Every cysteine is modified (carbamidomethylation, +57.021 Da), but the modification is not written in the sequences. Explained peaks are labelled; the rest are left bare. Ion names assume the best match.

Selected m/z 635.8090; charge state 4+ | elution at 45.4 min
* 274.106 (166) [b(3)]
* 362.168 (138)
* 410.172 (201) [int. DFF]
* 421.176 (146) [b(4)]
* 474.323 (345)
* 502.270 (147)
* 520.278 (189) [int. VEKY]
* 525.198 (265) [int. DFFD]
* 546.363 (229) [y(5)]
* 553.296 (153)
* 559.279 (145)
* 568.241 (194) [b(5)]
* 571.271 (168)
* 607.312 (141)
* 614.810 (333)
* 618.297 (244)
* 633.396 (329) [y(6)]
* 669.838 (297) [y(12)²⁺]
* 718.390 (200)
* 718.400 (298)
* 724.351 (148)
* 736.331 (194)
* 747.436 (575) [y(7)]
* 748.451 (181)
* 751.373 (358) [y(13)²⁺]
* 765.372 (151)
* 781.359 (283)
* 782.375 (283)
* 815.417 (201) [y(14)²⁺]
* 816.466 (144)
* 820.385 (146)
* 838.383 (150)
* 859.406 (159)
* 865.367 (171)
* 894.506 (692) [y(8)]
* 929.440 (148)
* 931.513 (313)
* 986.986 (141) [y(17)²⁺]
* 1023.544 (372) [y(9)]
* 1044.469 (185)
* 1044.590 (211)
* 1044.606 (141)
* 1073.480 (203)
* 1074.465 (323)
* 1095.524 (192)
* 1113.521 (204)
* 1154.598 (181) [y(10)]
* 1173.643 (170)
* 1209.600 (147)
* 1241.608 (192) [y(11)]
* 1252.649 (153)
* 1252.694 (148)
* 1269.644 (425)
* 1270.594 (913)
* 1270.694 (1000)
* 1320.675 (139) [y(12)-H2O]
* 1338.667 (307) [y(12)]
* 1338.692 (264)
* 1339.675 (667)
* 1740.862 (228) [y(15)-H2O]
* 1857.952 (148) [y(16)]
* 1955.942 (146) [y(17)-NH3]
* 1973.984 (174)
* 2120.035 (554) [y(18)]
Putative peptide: SADFFDVEKYPSMEFNSASIKK (0.99)
Calculated mass: 2539.1941 Da
Share of listed intensity explained: 38%
Bond coverage: 14 of 21
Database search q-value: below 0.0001
Order taken from the database: S1-D3, V7-E8, A18-K22

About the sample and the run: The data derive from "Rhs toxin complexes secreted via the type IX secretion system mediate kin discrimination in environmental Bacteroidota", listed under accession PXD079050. Taxon: Chryseobacterium nematophagum. Proteins were proteolysed with trypsin. Spectra were acquired on timsTOF HT.